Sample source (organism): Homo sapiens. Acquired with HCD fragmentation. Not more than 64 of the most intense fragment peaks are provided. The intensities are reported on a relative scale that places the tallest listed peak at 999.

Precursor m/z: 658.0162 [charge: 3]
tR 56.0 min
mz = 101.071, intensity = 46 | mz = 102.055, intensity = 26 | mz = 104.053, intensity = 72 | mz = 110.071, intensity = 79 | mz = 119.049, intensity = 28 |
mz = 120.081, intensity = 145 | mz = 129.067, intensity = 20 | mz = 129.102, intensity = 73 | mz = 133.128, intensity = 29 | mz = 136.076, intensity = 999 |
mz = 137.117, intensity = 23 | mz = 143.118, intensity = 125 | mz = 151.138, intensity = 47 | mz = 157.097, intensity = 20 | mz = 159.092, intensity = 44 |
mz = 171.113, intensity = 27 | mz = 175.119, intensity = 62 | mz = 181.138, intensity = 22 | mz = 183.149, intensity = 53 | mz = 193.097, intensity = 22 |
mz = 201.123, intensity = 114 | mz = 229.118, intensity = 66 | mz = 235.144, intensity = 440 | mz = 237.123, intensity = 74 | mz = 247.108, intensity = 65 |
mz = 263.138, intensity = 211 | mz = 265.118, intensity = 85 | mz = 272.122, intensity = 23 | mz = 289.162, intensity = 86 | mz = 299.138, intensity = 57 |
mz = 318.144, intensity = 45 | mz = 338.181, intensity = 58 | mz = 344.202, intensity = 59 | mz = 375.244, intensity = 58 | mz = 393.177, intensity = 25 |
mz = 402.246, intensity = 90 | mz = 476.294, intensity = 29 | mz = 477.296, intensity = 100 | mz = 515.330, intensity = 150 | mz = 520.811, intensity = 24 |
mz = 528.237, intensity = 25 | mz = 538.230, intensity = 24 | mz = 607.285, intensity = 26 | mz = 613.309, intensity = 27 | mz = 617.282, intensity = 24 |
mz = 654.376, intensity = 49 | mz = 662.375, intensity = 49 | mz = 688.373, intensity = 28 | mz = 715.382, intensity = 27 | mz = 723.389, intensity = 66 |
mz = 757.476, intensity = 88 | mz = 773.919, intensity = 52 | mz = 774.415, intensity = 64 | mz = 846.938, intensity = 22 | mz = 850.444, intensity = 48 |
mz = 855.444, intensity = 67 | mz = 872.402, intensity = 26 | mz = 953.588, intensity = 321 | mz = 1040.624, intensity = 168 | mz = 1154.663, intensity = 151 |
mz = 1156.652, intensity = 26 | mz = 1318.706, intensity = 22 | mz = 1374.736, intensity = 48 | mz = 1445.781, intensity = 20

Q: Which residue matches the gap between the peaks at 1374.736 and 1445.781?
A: The peaks are 71.045 apart, matching alanine (A) with residue mass 71.037.

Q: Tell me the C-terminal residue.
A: Asparagine (N)

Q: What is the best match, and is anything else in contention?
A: VYYTAGYNSPVKLLNRN, probability 98%

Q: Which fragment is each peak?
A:
- int AG-28, 101.071
- int AG, 129.067
- imm(Y), 136.076
- a2, 235.144
- int YT-28, 237.123
- int YT-18, 247.108
- b2, 263.138
- int YT, 265.118
- y2, 289.162
- int YTAG, 393.177
- y8^2+, 477.296
- y9^2+, 520.811
- y13^2+, 723.389
- y6, 757.476
- y14^2+, 773.919
- y14^2+ isotope, 774.415
- y15-17^2+, 846.938
- y15^2+, 855.444
- y8, 953.588
- y9, 1040.624
- y10, 1154.663
- y12, 1374.736
- y13, 1445.781

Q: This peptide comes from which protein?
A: Heme-binding protein 2 (HEBP2, Q9Y5Z4), residues 173 to 189.